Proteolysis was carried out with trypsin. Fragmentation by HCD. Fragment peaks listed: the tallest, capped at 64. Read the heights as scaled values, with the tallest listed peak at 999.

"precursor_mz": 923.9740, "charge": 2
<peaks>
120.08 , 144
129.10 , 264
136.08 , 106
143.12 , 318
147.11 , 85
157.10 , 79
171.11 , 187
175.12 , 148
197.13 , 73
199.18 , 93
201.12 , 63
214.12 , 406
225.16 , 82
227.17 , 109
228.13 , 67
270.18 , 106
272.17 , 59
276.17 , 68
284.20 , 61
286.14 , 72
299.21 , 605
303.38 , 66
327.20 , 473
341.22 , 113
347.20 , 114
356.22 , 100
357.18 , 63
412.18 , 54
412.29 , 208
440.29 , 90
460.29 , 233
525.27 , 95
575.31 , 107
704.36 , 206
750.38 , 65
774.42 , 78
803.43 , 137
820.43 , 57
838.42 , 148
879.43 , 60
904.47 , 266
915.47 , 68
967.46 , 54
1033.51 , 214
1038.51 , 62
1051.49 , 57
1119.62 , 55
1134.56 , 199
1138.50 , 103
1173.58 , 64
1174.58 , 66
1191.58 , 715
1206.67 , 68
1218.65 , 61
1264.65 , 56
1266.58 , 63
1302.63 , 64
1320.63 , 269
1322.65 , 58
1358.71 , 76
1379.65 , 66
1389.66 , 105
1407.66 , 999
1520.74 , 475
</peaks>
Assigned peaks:
ion	m/z
y(1)	175.12
y(2)	276.17
y(3)	347.20
y(4)	460.29
y(5)	575.31
y(6)	704.36
y(7)	803.43
y(8)	904.47
y(9)	1033.51
y(10)	1134.56
y(11)	1191.58
y(12)	1320.63
y(13)	1407.66
y(14)	1520.74
b(2)	157.10
b(3)	214.12
b(4)	327.20
b(5)	440.29
y(11)-H2O	1173.58
y(12)-H2O	1302.63
y(13)-H2O	1389.66
a(2)	129.10
a(4)	299.21
a(5)	412.29
int GI-CO	143.12
int GI	171.11
int II-CO	199.18
int IS	201.12
int II	227.17
int VGI	270.18
int GII	284.20
y(11)-H2O 13C	1174.58
Rank 1: GVGIISEGTETVEDIATR - firm
Mods: none
Precursor mass error: +0.8 ppm
Share of listed intensity explained: 76%
Backbone bonds with an ion: 16 of 17
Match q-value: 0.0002
Measured neutral mass: 1845.933 Da
Order not shown by the fragments: G1-V2